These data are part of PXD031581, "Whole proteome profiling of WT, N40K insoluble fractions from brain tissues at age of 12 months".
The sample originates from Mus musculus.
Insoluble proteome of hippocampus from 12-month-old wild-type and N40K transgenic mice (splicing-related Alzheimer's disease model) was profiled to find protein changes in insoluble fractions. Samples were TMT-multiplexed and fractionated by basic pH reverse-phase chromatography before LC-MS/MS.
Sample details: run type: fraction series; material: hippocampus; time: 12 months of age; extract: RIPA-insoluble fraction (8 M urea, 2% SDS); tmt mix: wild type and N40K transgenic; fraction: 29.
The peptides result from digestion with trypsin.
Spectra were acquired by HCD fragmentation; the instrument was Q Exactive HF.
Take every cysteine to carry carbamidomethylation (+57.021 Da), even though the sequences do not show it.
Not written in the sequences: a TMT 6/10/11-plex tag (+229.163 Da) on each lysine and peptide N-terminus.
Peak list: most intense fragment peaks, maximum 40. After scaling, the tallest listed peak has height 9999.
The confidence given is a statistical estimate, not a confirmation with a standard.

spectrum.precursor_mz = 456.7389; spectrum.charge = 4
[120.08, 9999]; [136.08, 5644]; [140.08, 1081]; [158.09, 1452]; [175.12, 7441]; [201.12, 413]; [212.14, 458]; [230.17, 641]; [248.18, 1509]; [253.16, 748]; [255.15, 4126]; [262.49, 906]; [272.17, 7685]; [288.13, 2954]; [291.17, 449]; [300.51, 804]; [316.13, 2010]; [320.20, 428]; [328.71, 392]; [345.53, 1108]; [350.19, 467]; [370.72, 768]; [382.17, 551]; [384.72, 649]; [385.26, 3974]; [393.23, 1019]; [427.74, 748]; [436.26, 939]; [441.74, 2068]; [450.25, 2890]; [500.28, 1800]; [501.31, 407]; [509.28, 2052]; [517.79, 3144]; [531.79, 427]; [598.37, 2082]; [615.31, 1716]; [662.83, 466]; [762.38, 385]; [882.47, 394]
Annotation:
  175.12 y1
  272.17 y2
  385.26 y3
  500.28 y4
  615.31 y5
  762.38 y6
  328.71 b3^2+
  393.23 b4^2+
  262.49 b4^3+
  450.25 b5^2+
  300.51 b5^3+
  531.79 b6^2+
  662.83 b8^2+
  158.09 y1-17
  255.15 y2-17
  320.20 b3-17^2+
  384.72 b4-17^2+
  882.47 b5-17
  441.74 b5-17^2+
  120.08 imm. F
  136.08 imm. Y
  230.17 whole tag
Top hit: RRNENYFDDIPR
How sure: 99%
Next best: none close
Modified residues: only the fixed ones
Theoretical neutral mass: 1822.9277 Da
Intensity explained: 72%
Cleavages seen: 9 of 11
Protein: Ankyrin repeat and sterile alpha motif domain-containing protein 1B (Anks1b, Q8BIZ1)
Residues: 1001-1012
Stretches of unproven order: R1-N3